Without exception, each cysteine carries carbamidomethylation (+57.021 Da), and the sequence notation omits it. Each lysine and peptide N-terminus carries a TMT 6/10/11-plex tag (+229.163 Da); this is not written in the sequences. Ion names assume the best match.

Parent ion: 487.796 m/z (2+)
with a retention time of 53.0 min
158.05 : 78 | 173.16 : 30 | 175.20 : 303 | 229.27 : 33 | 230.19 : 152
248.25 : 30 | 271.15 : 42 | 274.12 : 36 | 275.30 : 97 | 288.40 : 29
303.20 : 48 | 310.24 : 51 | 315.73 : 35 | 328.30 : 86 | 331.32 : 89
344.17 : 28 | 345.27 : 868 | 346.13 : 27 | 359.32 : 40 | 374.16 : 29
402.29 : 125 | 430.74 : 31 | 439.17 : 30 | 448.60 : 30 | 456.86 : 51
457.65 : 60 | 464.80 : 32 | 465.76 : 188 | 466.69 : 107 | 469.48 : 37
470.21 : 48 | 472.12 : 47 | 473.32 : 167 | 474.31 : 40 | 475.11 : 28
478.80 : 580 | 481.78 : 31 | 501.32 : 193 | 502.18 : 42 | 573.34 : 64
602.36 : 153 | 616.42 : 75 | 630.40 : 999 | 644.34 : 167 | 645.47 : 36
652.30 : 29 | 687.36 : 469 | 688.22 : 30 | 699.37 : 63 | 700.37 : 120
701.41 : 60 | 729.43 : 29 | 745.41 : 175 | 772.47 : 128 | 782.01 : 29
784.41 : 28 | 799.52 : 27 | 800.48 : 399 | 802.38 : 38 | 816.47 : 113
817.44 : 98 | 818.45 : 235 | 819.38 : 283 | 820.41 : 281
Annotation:
m/z 175.20: y1 +R
m/z 345.27: y3 +GL
m/z 573.34: y5 +VE
m/z 644.34: y6 +A
m/z 331.32: b1 +T
m/z 402.29: b2 +A
m/z 501.32: b3 +V
m/z 630.40: b4 +E
m/z 687.36: b5 +G
m/z 800.48: b6 +L
m/z 328.30: y3-17
m/z 303.20: a1
m/z 473.32: a3
m/z 602.36: a4
m/z 772.47: a6
m/z 478.80: precursor-18^2
m/z 502.18: b3 13C
m/z 645.47: y6 13C
m/z 688.22: b5 13C
Leading candidate: TAVEGLR
Conf.: 99%
Modifications: only the fixed ones | Formula: C39[13C]4H76N11[15N]O13 | Calculated mass: 973.5759 Da | Backbone bonds with an ion: 6 of 6 | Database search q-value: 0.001 | From protein: tRNA pseudouridine(55) synthase (PAPYR_1511, A0ABQ8UVR5) | Residues: 16-22 | Protein's organism: Paratrimastix pyriformis | Precursor neutral mass: 973.577 Da

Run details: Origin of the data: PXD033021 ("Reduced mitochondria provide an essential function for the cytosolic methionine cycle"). Derived from Paratrimastix pyriformis. The sample: material: cells; tmt channels: differential centrifugation subcellular fractions (LOPIT). Peptides were produced with trypsin as the protease. How were the spectra acquired? On Orbitrap Fusion, using CID. Fragment m/z values are accurate only to about 0.5.